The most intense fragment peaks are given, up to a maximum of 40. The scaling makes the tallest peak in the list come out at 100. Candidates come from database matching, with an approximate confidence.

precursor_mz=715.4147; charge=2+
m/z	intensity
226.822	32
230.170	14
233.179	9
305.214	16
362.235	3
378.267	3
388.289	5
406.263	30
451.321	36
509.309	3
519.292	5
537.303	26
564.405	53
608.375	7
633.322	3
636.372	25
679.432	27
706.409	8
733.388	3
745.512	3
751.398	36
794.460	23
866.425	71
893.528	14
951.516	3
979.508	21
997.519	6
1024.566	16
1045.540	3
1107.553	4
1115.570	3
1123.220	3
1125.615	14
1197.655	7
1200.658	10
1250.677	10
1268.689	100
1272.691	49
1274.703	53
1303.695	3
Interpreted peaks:
mz,ion
305.21,cleaved tag
378.27,a1
406.26,b1
451.32,y1
509.31,a2
519.29,b2-H2O
537.30,b2
564.41,y2
608.38,a3
636.37,b3
679.43,y3
706.41,prec-H2O(2+)
733.39,b4-H2O
751.40,b4
794.46,y4
866.43,b5
893.53,y5
951.52,a6
979.51,b6
1024.57,y6
Best hit: [+304.2071]-TMVDDLK[+304.2071] (99%)
Modified residues: a TMTpro tag on the N-terminus and a TMTpro tag on K7
Molecular formula: C50[13C]14H110N10[15N]4O19S
Calculated monoisotopic mass: 1428.8143 Da
Mass error: +0.3 ppm
Measured neutral mass: 1428.815 Da
Residues the ladder does not order: none

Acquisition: The digesting enzyme was trypsin. For these measurements the instrument was Orbitrap Fusion Lumos.